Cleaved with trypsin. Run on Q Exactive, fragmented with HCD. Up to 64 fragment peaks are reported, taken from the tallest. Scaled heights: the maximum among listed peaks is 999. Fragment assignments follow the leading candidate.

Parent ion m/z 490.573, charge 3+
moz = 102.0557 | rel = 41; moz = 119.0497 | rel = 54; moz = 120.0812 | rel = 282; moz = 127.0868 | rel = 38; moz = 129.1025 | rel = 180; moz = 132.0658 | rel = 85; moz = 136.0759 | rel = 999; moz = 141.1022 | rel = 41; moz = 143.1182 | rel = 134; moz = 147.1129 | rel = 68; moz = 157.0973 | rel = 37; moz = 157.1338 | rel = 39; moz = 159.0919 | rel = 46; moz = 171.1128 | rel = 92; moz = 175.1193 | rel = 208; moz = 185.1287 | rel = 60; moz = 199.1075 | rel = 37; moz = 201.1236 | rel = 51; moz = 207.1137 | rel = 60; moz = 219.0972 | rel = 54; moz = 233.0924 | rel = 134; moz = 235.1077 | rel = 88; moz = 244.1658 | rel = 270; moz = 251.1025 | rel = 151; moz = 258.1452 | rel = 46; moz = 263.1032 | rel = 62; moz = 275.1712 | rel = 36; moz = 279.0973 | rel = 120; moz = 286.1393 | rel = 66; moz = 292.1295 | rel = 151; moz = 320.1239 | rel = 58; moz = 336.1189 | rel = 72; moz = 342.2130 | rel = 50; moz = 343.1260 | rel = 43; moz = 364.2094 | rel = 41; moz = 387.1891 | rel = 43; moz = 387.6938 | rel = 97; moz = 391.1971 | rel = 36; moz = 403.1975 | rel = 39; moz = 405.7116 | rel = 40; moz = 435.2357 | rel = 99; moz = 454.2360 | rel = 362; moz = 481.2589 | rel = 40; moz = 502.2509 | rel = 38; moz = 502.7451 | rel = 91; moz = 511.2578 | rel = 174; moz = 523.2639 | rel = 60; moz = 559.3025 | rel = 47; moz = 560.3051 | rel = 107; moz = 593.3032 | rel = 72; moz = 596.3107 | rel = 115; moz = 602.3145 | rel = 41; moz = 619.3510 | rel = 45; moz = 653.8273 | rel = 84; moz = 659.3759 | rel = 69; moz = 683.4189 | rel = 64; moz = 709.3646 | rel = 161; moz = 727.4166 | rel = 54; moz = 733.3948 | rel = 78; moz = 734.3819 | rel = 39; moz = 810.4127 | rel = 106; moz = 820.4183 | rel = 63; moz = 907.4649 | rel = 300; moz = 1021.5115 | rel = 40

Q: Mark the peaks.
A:
ion	m/z
y1 +R	175.1193
y6	709.3646
y7 +T	810.4127
y7 2+	405.7116
y8 +P	907.4649
y8 2+	454.2360
y9 +N	1021.5115
y9 2+	511.2578
y11 2+ +GL	596.3107
y12 2+ +D	653.8273
b2 +YD	279.0973
b3 +G	336.1189
y9-H2O 2+	502.2509
y9-NH3 2+	502.7451
a2	251.1025
internal GL-CO	143.1182
internal GL	171.1128
internal PT	199.1075
internal SF-CO	207.1137
internal SF	235.1077
internal DGL	286.1393
internal GSF	292.1295
internal FKD	391.1971
immonium F	120.0812
immonium Y	136.0759

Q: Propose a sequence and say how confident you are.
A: {"YDGLNPTGSFKDR": "confident, 99%"}